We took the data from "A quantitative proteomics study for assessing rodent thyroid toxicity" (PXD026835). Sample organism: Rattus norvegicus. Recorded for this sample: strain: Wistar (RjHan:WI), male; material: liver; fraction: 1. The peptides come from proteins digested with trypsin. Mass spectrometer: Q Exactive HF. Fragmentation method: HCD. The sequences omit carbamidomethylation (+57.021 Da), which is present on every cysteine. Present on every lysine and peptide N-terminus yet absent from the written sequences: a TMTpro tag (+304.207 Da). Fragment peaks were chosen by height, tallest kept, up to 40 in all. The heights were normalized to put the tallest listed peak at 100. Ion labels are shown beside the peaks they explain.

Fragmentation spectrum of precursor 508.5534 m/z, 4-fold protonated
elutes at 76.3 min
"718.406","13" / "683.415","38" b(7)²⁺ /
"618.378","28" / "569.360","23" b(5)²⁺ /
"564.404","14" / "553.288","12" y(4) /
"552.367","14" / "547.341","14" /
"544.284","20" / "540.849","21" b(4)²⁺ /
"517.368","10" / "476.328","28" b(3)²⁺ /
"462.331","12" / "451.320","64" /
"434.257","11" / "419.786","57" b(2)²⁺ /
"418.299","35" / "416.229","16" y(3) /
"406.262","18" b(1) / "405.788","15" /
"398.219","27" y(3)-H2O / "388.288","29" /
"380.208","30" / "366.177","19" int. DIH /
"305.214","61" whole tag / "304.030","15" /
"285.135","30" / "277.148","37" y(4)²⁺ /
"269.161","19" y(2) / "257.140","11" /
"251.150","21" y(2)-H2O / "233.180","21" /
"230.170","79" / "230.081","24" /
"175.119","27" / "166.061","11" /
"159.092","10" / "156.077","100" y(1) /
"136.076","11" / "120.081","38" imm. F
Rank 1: TKIEGLDIHFIH (99%)
Monoisotopic mass: 2030.1810 Da
Bonds covered: 10 of 11
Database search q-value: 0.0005
Source protein: Epoxide hydrolase 1 (Ephx1, P07687)
Protein positions: 118-129
Protein's organism: Rattus norvegicus
Neutral mass: 2030.184 Da
Order not fixed by the main ion series: L6-D7